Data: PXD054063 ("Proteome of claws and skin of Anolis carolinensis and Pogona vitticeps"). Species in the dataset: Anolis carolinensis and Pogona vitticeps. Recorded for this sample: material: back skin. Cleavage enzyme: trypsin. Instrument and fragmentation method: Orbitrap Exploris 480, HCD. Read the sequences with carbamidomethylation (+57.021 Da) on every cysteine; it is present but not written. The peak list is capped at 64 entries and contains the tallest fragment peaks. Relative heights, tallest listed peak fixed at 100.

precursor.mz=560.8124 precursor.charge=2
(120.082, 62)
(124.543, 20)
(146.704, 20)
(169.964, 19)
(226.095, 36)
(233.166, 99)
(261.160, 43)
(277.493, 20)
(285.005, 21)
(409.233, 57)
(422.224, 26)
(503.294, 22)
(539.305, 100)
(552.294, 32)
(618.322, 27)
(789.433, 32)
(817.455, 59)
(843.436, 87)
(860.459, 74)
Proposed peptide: FIAK(+43.01)DKEAR (0.90)
Modified residues: carbamylation on K4
Chemical formula: C49H81N15O15
Precursor error: +5.9 ppm
Explained intensity: 59%
Cleavages seen: 4 of 8
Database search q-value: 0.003
Species: Pogona vitticeps
Ion assignments: 789.433 = y6+, 860.459 = y7+, 261.160 = b2+, 503.294 = b4+, 618.322 = b5+, 843.436 = y7-NH3+, 422.224 = y7-NH3++, 233.166 = a2+, 552.294 = parent-NH3++, 120.082 = F immonium